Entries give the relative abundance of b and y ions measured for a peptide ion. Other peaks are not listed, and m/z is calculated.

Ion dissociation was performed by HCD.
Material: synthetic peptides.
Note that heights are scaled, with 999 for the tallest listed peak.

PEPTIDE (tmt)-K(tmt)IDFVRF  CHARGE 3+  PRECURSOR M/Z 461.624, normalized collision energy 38
166.086 50 y1+
294.218 80 b1++
322.187 20 y2+
350.760 30 b2++
408.273 999 b3++
421.256 190 y3+
481.807 300 b4++
531.342 130 b5++
568.324 190 y4+
683.351 30 y5+
796.435 30 y6+
815.539 10 b3+

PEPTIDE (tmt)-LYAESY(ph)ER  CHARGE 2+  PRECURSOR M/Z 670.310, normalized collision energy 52
175.119 999 y1+
304.162 140 y2+
343.254 759 b1+
506.318 500 b2+
547.191 40 y3+
577.355 260 b3+
634.223 100 y4+
706.397 160 b4+
793.429 30 b5+
834.303 30 y6+

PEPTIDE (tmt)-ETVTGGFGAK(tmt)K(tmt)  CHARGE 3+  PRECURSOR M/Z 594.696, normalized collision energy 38
359.213 809 b1+
367.270 100 y2++
376.276 929 y1+
402.789 190 y3++
431.300 390 y4++
460.260 579 b2+
504.834 190 y5++
533.345 230 y6++
559.329 450 b3+
561.855 490 y7++
612.379 999 y8++
660.377 240 b4+
661.913 440 y9++
703.906 270 b10++
712.437 959 y10++
717.398 120 b5+
733.534 90 y2+
774.419 270 b6+
861.592 250 y4+
921.488 90 b7+
978.509 100 b8+
1049.547 90 b9+
1122.703 200 y7+
1223.751 150 y8+

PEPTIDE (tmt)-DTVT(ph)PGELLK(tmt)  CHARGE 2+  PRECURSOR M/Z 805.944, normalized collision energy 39
345.197 480 b1+
376.276 999 y1+
446.245 470 b2+
489.360 340 y2+
545.313 609 b3+
602.444 230 y3+
788.508 110 y5+
885.561 909 y6+

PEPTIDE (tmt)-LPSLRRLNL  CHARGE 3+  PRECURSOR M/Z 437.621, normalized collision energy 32
132.102 176 y1+
246.145 59 y2+
343.254 999 b1+
392.761 59 y6++
398.766 118 b5++
476.816 118 b6++
484.804 411 y8++
515.330 118 y4+
527.339 529 b3+
533.358 118 b7++

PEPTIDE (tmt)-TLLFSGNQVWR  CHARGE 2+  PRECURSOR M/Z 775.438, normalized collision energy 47
175.119 779 y1+
331.218 999 b1+
361.198 180 y2+
444.302 859 b2+
460.267 70 y3+
557.386 739 b3+
588.325 30 y4+
702.368 30 y5+
704.454 260 b4+
759.390 30 y6+
791.486 80 b5+
846.422 50 y7+
848.508 80 b6+
962.551 90 b7+
993.490 50 y8+
1090.609 20 b8+
1106.574 30 y9+
1219.658 30 y10+

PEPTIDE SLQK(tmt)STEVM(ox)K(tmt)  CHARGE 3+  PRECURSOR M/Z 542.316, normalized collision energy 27
201.123 287 b2+
262.159 103 y2++
311.693 368 y3++
329.182 103 b3+
343.724 379 b4++
376.276 413 y1+
437.763 218 b6++
502.285 321 b7++
523.311 999 y2+
551.819 184 b8++
622.380 827 y3+
648.883 368 y7++
686.440 138 b4+
712.913 344 y8++
751.422 838 y4+
773.472 115 b5+
852.470 195 y5+
874.520 103 b6+
939.502 241 y6+
1003.562 184 b7+

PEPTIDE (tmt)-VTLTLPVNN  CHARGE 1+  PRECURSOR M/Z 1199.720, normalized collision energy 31
247.104 50 y2+
329.239 150 b1+
346.172 10 y3+
430.286 160 b2+
443.225 150 y4+
543.370 270 b3+
556.309 40 y5+
644.418 999 b4+
757.502 869 b5+
854.555 60 b6+
953.623 120 b7+
1067.666 70 b8+

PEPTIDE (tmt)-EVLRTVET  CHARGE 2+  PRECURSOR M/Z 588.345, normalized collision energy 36
120.066 178 y1+
249.108 68 y2+
359.213 588 b1+
364.237 520 b4++
414.761 219 b5++
458.281 794 b2+
464.295 233 b6++
528.816 999 b7++
571.365 739 b3+
605.325 96 y5+
718.409 205 y6+
817.478 547 y7+
927.582 41 b6+